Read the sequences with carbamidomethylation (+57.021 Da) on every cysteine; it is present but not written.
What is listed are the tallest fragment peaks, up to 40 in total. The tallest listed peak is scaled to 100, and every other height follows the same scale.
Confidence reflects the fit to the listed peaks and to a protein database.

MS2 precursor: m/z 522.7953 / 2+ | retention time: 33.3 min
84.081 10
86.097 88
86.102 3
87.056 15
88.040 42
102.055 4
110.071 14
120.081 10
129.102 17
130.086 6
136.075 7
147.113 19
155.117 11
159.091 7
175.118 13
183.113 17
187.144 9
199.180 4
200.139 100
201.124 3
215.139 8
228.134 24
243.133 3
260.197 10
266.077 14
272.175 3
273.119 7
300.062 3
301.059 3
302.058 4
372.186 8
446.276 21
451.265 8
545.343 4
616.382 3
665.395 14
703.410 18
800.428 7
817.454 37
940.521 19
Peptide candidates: {"NLNSAVWLK": "secure, 99%"}
Precursor mass error: -0.3 ppm
Share of listed intensity explained: 65%
Bond coverage: 7 of 8
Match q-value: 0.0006
From protein: Longin domain-containing protein (NEZAVI_LOCUS5958, A0A9P0MLE8)
Peaks accounted for: 147.11 = y1 +K | 260.20 = y2 +L | 446.28 = y3 +W | 545.34 = y4 +V | 616.38 = y5 +A | 703.41 = y6 +S | 817.45 = y7 +N | 228.13 = b2 +NL | 129.10 = y1-H2O | 130.09 = y1-NH3 | 800.43 = y7-NH3 | 87.06 = a1 | 200.14 = a2 | 273.12 = internal NSA | 372.19 = internal NSAV | 84.08 = immonium K-NH3 | 86.10 = immonium L/I | 159.09 = immonium W

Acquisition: In terms of species, the sample is from Nezara viridula. Conditions of this sample: material: salivary glands; sex and stage: mature female; extract: soluble protein extract, trypsin digest. Digestion protease: trypsin. For these measurements the instrument was Q Exactive Plus.